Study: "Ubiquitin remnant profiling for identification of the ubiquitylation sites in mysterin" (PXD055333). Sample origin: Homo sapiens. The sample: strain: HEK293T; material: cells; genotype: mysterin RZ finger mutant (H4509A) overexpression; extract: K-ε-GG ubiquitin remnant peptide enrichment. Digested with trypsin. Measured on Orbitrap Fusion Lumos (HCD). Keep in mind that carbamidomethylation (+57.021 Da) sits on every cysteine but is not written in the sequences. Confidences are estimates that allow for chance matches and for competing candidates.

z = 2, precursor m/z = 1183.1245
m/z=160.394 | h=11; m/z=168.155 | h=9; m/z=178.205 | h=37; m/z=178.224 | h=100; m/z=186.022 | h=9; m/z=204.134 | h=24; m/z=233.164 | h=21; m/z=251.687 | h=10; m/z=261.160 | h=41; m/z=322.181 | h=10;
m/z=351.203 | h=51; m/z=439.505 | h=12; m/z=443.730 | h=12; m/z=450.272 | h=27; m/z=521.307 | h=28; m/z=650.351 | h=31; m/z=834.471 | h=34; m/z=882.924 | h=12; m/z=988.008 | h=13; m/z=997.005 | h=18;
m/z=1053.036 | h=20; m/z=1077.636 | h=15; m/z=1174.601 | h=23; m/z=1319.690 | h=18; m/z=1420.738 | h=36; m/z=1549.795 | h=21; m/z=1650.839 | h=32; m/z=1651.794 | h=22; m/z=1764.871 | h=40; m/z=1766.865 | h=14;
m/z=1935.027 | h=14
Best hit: LFIGGLNTETNEK[GG]ALEAVFGK
Confidence in the match: confident, 99%
PTMs: a diglycine remnant of ubiquitin on K13; Formula: C106H169N27O34; Calculated monoisotopic mass: 2364.2325 Da; Mass error: +0.8 ppm; Intensity explained: 59%; Cleavages seen: 12 of 20; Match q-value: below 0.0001; Protein's organism: Homo sapiens; Measured neutral mass: 2364.234 Da; Residues the ladder does not order: L1-F2, I3-L6, N11-K13, A14-L15, G20-K21
Fragment ions:
m/z=160.394 | h=11 | ann=unassigned; m/z=168.155 | h=9 | ann=unassigned; m/z=178.205 | h=37 | ann=unassigned; m/z=178.224 | h=100 | ann=unassigned; m/z=186.022 | h=9 | ann=unassigned; m/z=204.134 | h=24 | ann=y2+; m/z=233.164 | h=21 | ann=a2+; m/z=251.687 | h=10 | ann=unassigned; m/z=261.160 | h=41 | ann=b2+; m/z=322.181 | h=10 | ann=unassigned;
m/z=351.203 | h=51 | ann=y3+; m/z=439.505 | h=12 | ann=unassigned; m/z=443.730 | h=12 | ann=unassigned; m/z=450.272 | h=27 | ann=y4+; m/z=521.307 | h=28 | ann=y5+; m/z=650.351 | h=31 | ann=y6+; m/z=834.471 | h=34 | ann=y8+; m/z=882.924 | h=12 | ann=unassigned; m/z=988.008 | h=13 | ann=unassigned; m/z=997.005 | h=18 | ann=unassigned;
m/z=1053.036 | h=20 | ann=y19++; m/z=1077.636 | h=15 | ann=unassigned; m/z=1174.601 | h=23 | ann=prec-NH3++; m/z=1319.690 | h=18 | ann=y11+; m/z=1420.738 | h=36 | ann=y12+; m/z=1549.795 | h=21 | ann=y13+; m/z=1650.839 | h=32 | ann=y14+; m/z=1651.794 | h=22 | ann=unassigned; m/z=1764.871 | h=40 | ann=y15+; m/z=1766.865 | h=14 | ann=unassigned;
m/z=1935.027 | h=14 | ann=unassigned